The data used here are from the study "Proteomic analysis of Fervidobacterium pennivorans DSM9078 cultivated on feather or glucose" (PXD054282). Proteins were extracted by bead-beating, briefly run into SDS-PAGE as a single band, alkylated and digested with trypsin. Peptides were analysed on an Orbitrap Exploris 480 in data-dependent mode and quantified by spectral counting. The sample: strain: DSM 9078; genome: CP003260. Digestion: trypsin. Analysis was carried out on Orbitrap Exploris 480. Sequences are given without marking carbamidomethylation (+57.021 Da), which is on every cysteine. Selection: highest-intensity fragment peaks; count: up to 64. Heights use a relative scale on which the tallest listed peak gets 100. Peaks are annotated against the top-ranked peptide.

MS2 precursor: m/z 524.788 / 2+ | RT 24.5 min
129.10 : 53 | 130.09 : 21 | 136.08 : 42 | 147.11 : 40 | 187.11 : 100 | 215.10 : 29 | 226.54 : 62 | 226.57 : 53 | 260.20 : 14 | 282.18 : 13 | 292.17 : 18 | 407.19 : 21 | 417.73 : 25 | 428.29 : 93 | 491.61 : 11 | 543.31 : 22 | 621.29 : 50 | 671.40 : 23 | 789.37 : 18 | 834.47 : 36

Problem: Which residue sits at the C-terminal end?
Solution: Lysine, i.e. K.

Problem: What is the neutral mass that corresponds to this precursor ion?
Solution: 1047.561 Da = 2 × (m/z − 1.00728).

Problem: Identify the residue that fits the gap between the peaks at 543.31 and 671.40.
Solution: The gap is 128.09, which matches lysine (K), residue mass 128.09.

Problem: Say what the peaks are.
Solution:
y1 147.11
y2 260.20
y4 428.29
y5 543.31
y6 671.40
y7 834.47
b2 215.10
b5 621.29
b7 789.37
y1-H2O 129.10
y1-NH3 130.09
a2 187.11
int. PAL 282.18
int. YK 292.17
int. YKD 407.19
imm. Y 136.08

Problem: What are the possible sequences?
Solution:
1. DVYKDPALK: 99%

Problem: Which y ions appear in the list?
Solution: y1, y2, y4, y5, y6 and y7.